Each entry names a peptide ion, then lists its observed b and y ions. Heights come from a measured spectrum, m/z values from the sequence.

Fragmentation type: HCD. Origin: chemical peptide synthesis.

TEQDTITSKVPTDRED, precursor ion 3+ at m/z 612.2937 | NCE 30
231.098   360 <b2> | 359.156   40 <b3> | 366.662   230 <y6^2> | 416.196   30 <y7^2> |
419.188   70 <y3> | 480.243   20 <y8^2> | 523.759   30 <y9^2> | 574.283   110 <y10^2> |
630.825   60 <y11^2> | 635.263   70 <y5> | 681.349   100 <y12^2> | 732.316   1000 <y6> |
738.862   230 <y13^2> | 802.892   480 <y14^2> | 831.384   140 <y7> | 867.413   90 <y15^2> |
959.479   30 <y8> | 1046.511   40 <y9> | 1147.559   80 <y10>

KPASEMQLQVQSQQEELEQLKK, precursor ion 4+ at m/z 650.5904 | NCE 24
147.113   20 <y1> | 275.208   20 <y2> | 297.192   10 <b3> | 322.657   20 <b6^2> |
384.224   20 <b4> | 386.687   230 <b7^2> | 388.292   10 <y3> | 443.229   140 <b8^2> |
496.595   40 <y12^3> | 507.258   180 <b9^2> | 513.267   140 <b5> | 516.350   20 <y4> |
529.618   60 <y13^3> | 556.792   70 <b10^2> | 572.304   40 <y14^3> | 572.814   20 <y9^2> |
609.999   80 <y15^3> | 620.821   10 <b11^2> | 636.843   30 <y10^2> | 644.307   190 <b6> |
645.393   10 <y5> | 680.359   330 <y11^2> | 744.389   590 <y12^2> | 758.477   20 <y6> |
772.366   460 <b7> | 793.923   1000 <y13^2> | 824.420   10 <y21^3> | 857.952   620 <y14^2> |
885.450   130 <b8> | 914.494   310 <y15^2> | 978.523   30 <y16^2> | 1013.508   100 <b9> |
1016.562   20 <y8> | 1112.577   20 <b10> | 1144.621   20 <y9> | 1359.711   20 <y11>

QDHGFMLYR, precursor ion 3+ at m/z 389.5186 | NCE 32
175.119   880 <y1> | 338.182   910 <y2> | 381.152   30 <b3> | 438.173   80 <b4> |
451.266   1000 <y3> | 462.231   50 <y7^2> | 582.307   320 <y4> | 585.242   90 <b5> |
716.282   20 <b6> | 729.375   60 <y5> | 786.397   250 <y6>

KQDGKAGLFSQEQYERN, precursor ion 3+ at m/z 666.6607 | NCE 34
133.061   236 <y1> | 257.161   153 <b2> | 289.162   347 <y2> | 355.167   56 <y5^2> |
372.188   222 <b3> | 399.727   42 <b8^2> | 418.204   347 <y3> | 429.209   139 <b4> |
473.261   83 <b9^2> | 516.777   56 <b10^2> | 557.304   153 <b5> | 580.807   42 <b11^2> |
581.268   778 <y4> | 645.328   69 <b12^2> | 685.363   56 <b7> | 709.326   778 <y5> |
785.386   42 <y13^2> | 798.447   208 <b8> | 813.897   56 <y14^2> | 838.369   1000 <y6> |
871.411   125 <y15^2> | 935.440   69 <y16^2> | 945.515   139 <b9> | 966.428   389 <y7> |
1032.547   97 <b10> | 1053.460   819 <y8> | 1200.528   319 <y9> | 1313.612   42 <y10> |
1370.634   97 <y11> | 1441.671   42 <y12>

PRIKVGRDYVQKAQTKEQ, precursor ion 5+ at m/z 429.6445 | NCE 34
127.584   30 <b2^2> | 147.076   230 <y1> | 248.174   320 <b4^2> | 254.161   1000 <b2> |
269.849   30 <b7^3> | 276.119   30 <y2> | 297.708   180 <b5^2> | 308.191   250 <b8^3> |
362.545   100 <b9^3> | 367.245   100 <b3> | 395.568   90 <b10^3> | 404.214   80 <y3> |
404.269   40 <b7^2> | 408.219   20 <y10^3> | 416.730   40 <y7^2> | 438.254   180 <b11^3> |
461.783   620 <b8^2> | 480.953   20 <b12^3> | 495.340   360 <b4> | 504.632   120 <b13^3> |
505.262   140 <y4> | 517.602   70 <y13^3> | 543.314   510 <b9^2> | 547.318   40 <b14^3> |
550.625   50 <y14^3> | 581.000   90 <b15^3> | 592.849   560 <b10^2> | 633.320   40 <y5> |
656.878   560 <b11^2> | 704.357   70 <y6> | 720.925   110 <b12^2> | 756.444   60 <b13^2> |
820.473   50 <b14^2> | 832.452   40 <y7>

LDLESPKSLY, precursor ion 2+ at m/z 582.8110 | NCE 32
182.081   730 <y1> | 229.118   1000 <b2> | 295.165   90 <y2> | 342.202   210 <b3> |
382.197   40 <y3> | 471.245   60 <b4> | 510.292   120 <y4> | 607.345   710 <y5> |
694.377   730 <y6> | 823.420   420 <y7> | 870.457   210 <b8> | 936.504   290 <y8> |
983.541   100 <b9>

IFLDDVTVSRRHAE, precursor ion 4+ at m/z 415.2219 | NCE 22
261.160   110 <b2> | 319.174   60 <y8^3> | 352.197   20 <y9^3> | 374.244   20 <b3> |
378.199   30 <y6^2> | 427.733   200 <y7^2> | 466.576   70 <y12^3> | 478.257   1000 <y8^2> |
489.271   30 <b4> | 515.599   70 <y13^3> | 527.791   70 <y9^2> | 585.305   90 <y10^2> |
604.298   150 <b5> | 642.818   280 <y11^2> | 699.360   40 <y12^2>

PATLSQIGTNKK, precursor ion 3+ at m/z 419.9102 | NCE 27
147.113   40 <y1> | 169.097   120 <b2> | 245.653   20 <y4^2> | 270.145   120 <b3> |
274.164   110 <y5^2> | 275.208   40 <y2> | 330.706   90 <y6^2> | 383.229   150 <b4> |
389.251   50 <y3> | 394.735   10 <y7^2> | 438.251   80 <y8^2> | 470.261   110 <b5> |
490.298   110 <y4> | 494.793   70 <y9^2> | 545.317   210 <y10^2> | 547.320   1000 <y5> |
580.835   210 <y11^2> | 598.320   230 <b6> | 660.404   290 <y6> | 788.462   20 <y7> |
875.495   80 <y8>

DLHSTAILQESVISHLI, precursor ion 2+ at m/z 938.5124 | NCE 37
366.177   1000 <b3> | 382.245   360 <y3> | 453.209   230 <b4> | 469.277   310 <y4> |
554.257   140 <b5> | 582.361   120 <y5> | 625.294   460 <b6> | 738.378   460 <b7> |
851.462   250 <b8> | 979.521   150 <b9> | 1138.647   150 <y10> | 1195.595   110 <b11>

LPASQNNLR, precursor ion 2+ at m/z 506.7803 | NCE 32
175.119   50 <y1> | 211.144   100 <b2> | 282.181   20 <b3> | 288.203   20 <y2> |
366.193   30 <y6^2> | 402.246   40 <y3> | 450.238   1000 <y8^2> | 516.289   90 <y4> |
644.347   120 <y5> | 731.379   620 <y6> | 802.417   790 <y7> | 899.469   270 <y8>